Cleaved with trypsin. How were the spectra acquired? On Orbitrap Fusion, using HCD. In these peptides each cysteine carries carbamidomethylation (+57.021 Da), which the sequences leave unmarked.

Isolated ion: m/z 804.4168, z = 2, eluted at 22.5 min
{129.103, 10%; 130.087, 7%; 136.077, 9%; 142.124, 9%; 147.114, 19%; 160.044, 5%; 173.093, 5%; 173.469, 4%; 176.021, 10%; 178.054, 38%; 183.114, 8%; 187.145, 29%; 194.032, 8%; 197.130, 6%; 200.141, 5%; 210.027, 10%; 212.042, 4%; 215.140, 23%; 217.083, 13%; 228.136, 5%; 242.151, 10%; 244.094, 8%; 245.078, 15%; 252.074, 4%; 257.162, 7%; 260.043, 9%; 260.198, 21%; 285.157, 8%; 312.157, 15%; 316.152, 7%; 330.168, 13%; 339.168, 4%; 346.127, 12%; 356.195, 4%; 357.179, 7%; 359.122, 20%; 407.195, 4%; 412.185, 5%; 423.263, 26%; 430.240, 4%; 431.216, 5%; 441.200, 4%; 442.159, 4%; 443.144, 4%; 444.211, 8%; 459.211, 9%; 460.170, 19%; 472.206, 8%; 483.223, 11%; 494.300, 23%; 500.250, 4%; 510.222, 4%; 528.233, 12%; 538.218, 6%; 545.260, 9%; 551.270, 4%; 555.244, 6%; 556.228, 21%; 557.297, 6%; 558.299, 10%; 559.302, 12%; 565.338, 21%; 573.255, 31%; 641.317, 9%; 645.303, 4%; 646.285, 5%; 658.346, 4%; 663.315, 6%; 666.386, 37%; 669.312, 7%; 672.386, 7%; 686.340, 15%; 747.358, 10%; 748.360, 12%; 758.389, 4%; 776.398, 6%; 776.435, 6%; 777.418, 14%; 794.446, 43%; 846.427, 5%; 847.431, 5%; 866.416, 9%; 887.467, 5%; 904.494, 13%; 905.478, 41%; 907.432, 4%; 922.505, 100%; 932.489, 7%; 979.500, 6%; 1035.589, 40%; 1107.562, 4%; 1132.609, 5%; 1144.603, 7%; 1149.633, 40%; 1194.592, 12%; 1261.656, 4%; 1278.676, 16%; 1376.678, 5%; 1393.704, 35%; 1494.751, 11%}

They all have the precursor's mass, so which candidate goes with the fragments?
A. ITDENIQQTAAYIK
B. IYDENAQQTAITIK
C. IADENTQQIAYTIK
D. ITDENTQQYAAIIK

A (ITDENIQQTAAYIK). Matches (b and y ions) = 18 for A, 3 for B, 3 for C and 11 for D.

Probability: 99%
Peak identities:
922.505	y8
794.446	y7
905.478	y8-NH3
1149.633	y10
1035.589	y9
666.386	y6
1393.704	y12
573.255	b5
187.145	a2
423.263	y3
494.300	y4
215.140	b2
565.338	y5
260.198	y2
556.228	b5-NH3
359.122	internal-DEN
460.170	internal-TDEN
147.114	y1
1278.676	y11
312.157	b3-H2O
686.340	b6
245.078	internal-DE
777.418	y7-NH3
217.083	internal-TD
330.168	b3
904.494	y8-H2O
346.127	internal-TDE
1494.751	y13
242.151	internal-IQ
129.103	y1-H2O
545.260	a5
459.211	b4
136.077	immonium Y
472.206	internal-DENI
244.094	internal-EN
669.312	b6-NH3
130.087	y1-NH3
357.179	internal-ENI
197.130	b2-H2O
555.244	b5-H2O
776.435	y7-H2O
200.141	internal-NI-CO
228.136	internal-NI
173.093	internal-TA
1132.609	y10-NH3
431.216	a4
1376.678	y12-NH3
441.200	b4-H2O
407.195	internal-TAAY
658.346	a6
1261.656	y11-NH3
356.195	internal-NIQ
339.168	internal-ENI-H2O